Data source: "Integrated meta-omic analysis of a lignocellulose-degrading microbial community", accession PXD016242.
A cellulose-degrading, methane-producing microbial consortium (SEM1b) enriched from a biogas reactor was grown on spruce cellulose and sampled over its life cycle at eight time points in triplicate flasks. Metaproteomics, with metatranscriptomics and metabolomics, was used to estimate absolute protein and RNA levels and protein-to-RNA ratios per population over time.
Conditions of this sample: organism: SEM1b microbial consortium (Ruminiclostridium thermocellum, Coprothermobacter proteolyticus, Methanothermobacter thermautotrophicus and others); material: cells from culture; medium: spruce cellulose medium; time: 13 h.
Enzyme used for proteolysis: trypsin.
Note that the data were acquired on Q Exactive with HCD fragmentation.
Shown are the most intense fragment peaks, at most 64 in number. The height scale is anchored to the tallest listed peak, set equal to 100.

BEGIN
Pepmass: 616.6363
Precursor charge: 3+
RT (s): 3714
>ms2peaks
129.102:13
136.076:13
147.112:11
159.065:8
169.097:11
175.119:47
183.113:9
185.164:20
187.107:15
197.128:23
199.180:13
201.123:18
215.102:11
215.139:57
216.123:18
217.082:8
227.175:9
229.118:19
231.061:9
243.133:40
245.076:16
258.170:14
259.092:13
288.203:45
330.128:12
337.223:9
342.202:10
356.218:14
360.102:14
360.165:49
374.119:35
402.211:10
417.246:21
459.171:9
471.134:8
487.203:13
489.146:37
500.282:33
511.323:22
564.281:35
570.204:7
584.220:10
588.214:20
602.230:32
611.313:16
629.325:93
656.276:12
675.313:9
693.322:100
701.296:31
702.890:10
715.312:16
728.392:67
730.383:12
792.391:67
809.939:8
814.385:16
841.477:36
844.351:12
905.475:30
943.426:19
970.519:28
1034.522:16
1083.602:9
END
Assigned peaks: y1 (175.119) | y2 (288.203) | y3 (417.246) | y4 (564.281) | y5 (693.322) | y6 (792.391) | y7 (905.475) | y8 (1034.522) | b2 (215.102) | b3 (330.128) | b4 (459.171) | b5 (588.214) | b6 (701.296) | b7 (814.385) | b8 (943.426) | y4-CH4SO (500.282) | y5-CH4SO (629.325) | y5-H2O (675.313) | y6-CH4SO (728.392) | y7-CH4SO (841.477) | y8-CH4SO (970.519) | y9-CH4SO (1083.602) | b5-H2O (570.204) | a2 (187.107) | ELV internal (342.202) | ELL internal (356.218) | DDE internal (360.102) | DEE internal (374.119) | DEEL internal (487.203) | DDEE internal (489.146)
Best candidate: VDDEELLELVEM(+15.99)EIR - 0.99
Modified residues: oxidation on M12
Chemical formula: C78H130N18O31S
Precursor error: +0.0 ppm
Intensity explained: 61%
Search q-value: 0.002
Species: Acetivibrio thermocellus
Specificity: one end was not made by the enzyme
Residues the ladder does not order: V1-D2